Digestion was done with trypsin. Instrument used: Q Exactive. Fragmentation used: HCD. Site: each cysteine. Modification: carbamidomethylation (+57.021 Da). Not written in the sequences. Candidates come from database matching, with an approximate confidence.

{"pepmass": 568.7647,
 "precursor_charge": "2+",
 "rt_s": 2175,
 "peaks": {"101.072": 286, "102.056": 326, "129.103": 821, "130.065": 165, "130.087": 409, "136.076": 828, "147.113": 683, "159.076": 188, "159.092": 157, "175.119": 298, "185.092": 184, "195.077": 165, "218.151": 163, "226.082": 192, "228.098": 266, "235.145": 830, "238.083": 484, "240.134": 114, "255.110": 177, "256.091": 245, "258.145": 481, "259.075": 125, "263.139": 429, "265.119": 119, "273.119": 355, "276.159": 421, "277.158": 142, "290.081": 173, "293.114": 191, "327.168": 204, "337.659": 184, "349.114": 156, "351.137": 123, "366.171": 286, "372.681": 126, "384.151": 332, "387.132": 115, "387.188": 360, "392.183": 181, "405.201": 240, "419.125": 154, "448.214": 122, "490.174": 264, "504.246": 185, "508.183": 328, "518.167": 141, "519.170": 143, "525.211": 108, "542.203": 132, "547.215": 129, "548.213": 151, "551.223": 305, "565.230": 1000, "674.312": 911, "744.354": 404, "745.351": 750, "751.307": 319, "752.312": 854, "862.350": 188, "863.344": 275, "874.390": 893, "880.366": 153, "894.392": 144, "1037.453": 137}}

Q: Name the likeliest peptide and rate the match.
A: VYEAPEEGSR (99%)

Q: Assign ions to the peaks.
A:
ion	m/z
y_6	674.31
y_8	874.39
a_2	235.15
immonium Y	136.08
y_7	745.35
b_2	263.14
immonium E	102.06
y_1	175.12
y_6(2+)	337.66
b_3	392.18
y_9	1037.45
y_4	448.21

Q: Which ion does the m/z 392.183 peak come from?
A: m/z 392.183 is b_3: the first 3 residues (VYE), charge 1+.

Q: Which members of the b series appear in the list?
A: b2 and b3.

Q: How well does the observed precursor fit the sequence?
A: The calculated m/z equals 568.7646; accordingly, the error equals +0.2 ppm.